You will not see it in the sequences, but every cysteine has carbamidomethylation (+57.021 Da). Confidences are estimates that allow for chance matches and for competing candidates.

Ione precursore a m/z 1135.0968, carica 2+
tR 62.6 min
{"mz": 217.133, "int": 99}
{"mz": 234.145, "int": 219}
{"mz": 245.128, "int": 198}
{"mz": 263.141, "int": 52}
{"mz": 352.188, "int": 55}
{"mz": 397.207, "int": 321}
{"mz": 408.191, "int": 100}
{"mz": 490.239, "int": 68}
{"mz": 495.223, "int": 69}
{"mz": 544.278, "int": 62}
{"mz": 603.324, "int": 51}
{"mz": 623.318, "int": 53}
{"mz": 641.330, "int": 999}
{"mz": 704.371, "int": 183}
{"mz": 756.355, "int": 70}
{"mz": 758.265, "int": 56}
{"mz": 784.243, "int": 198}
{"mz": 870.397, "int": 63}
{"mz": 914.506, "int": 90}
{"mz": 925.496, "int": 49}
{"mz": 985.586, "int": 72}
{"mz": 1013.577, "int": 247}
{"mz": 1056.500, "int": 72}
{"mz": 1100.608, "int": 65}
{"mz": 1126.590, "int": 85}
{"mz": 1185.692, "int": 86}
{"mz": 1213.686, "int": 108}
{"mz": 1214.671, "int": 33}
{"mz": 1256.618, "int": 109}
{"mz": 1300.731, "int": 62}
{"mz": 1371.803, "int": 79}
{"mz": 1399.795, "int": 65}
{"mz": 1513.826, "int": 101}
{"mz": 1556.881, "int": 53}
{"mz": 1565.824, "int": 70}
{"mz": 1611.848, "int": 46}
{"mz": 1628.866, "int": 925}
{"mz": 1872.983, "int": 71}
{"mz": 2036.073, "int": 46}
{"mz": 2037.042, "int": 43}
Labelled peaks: 641.330 = y(5), 1628.866 = b(15), 397.207 = y(3), 1013.577 = b(9), 234.145 = y(2), 245.128 = int(PF), 704.371 = b(6), 1256.618 = y(11), 1213.686 = b(11), 1513.826 = b(14), 408.191 = int(PFY), 217.133 = int(PF-CO), 914.506 = b(8), 1185.692 = a(11), 1126.590 = precursor-NH3++, 1371.803 = a(13), 1056.500 = y(9), 985.586 = a(9), 1872.983 = b(17), 1565.824 = y(14), 756.355 = y(6), 495.223 = int(PFYS), 490.239 = b(4), 1399.795 = b(13), 1100.608 = b(10), 870.397 = y(7), 1300.731 = b(12), 544.278 = y(4), 623.318 = y(5)-H2O, 603.324 = b(5), 1611.848 = b(15)-NH3
Best hit: GRFELTPLVSLSVNDPFYSK
Reliability: 99%
Lower-ranked matches: -
PTMs: none | Molecular formula: C105H161N25O31 | Precursor error: +0.0 ppm | Intensity explained: 89% | Bond coverage: 14 of 19 | Protein: Outer membrane beta-barrel domain-containing protein (MXAN_2539, Q1D9B5) | Protein positions: 94-113 | Taxon: Myxococcus xanthus | Measured neutral mass: 2268.179 Da | Order not fixed by the main ion series: G1-E4, P7-L8, S19-K20

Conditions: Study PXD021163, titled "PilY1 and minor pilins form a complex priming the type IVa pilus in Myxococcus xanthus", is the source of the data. The biological material was derived from Myxococcus xanthus DK 1622. Protease used: trypsin. Measured on Q Exactive.